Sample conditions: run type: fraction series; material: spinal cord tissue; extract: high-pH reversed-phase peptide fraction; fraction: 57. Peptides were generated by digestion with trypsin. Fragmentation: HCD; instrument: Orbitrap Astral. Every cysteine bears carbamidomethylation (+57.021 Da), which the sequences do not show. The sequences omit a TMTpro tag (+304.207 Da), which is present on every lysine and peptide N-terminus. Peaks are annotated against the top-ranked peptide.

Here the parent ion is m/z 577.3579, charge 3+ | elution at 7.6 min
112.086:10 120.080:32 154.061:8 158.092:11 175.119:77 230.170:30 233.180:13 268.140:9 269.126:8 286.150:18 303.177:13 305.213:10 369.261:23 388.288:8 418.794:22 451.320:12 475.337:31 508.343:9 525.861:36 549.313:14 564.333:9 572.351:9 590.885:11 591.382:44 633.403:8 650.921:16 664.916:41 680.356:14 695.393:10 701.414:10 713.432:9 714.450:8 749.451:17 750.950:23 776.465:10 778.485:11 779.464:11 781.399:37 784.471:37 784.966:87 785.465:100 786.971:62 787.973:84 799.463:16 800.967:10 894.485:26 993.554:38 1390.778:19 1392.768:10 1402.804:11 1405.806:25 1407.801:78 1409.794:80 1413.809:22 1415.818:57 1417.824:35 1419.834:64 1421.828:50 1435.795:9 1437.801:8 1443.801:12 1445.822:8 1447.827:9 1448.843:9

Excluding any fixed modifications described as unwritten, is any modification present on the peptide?
None to report.

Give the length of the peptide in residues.
It contains 9 residues.

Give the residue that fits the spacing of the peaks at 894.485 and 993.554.
The spacing of 99.069 matches valine (V), whose residue mass is 99.068.

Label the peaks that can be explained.
175.12	y1 +R
303.18	y2 +Q
549.31	y4 +FV
680.36	y5 +M
781.40	y6 +T
894.49	y7 +I
993.55	y8 +V
369.26	b1++ +K
418.79	b2++ +V
475.34	b3++ +I
525.86	b4++ +T
591.38	b5++ +M
664.92	b6++ +F
714.45	b7++ +V
778.49	b8++ +Q
158.09	y1-NH3
286.15	y2-NH3
112.09	imm. R-NH3
120.08	imm. F
305.21	whole tag

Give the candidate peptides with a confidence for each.
- KVITMFVQR, probability 99%

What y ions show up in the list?
y1, y2, y4, y5, y6, y7 and y8.

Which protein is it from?
X-ray repair cross-complementing protein 5 (XRCC5, P13010), residues 36 to 44.

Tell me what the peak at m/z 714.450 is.
m/z 714.450 is b7++: the first 7 residues (KVITMFV), charge 2+.

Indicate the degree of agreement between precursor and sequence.
The error is -2.9 ppm, given a calculated m/z of 577.3596.